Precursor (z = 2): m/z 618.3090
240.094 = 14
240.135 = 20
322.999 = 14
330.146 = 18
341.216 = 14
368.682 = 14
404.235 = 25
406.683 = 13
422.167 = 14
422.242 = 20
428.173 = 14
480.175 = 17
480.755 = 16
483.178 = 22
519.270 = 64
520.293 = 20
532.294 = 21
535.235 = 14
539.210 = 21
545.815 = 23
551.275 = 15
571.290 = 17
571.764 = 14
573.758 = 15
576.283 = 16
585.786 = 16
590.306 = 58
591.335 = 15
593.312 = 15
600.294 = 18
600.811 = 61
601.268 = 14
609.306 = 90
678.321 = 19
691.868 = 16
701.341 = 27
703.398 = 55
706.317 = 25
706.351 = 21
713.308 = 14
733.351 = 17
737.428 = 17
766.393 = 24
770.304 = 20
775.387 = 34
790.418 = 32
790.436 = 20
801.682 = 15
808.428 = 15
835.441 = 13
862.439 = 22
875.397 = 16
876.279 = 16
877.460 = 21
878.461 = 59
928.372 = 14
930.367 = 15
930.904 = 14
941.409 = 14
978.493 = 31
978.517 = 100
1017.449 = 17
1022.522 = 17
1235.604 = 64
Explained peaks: 519.27 [y4], 590.31 [y5], 703.40 [y6], 790.42 [y7], 877.46 [y8], 978.49 [y9], 480.76 [y9-H2O(2+)], 240.09 [b2-H2O], 428.17 [b4-H2O], 609.31 [precursor-H2O(2+)], 1235.60 [precursor]
Assignment: QETSSLAC[+71.0371]GLR - 0.99
Bond coverage: 6 of 10
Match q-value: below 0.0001
Species: Homo sapiens

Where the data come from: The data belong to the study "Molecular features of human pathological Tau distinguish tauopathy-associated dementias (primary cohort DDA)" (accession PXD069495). In terms of species, the sample is from Homo sapiens. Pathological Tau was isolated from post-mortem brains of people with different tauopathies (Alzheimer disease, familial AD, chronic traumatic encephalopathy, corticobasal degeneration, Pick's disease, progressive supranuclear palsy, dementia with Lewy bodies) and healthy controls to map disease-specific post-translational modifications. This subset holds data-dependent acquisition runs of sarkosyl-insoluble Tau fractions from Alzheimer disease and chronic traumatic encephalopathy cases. The sample: material: cerebral cortex; clinical group: Alzheimer disease; extract: sarkosyl-insoluble fraction. Proteins were cut into peptides with trypsin. Data acquired on timsTOF Pro.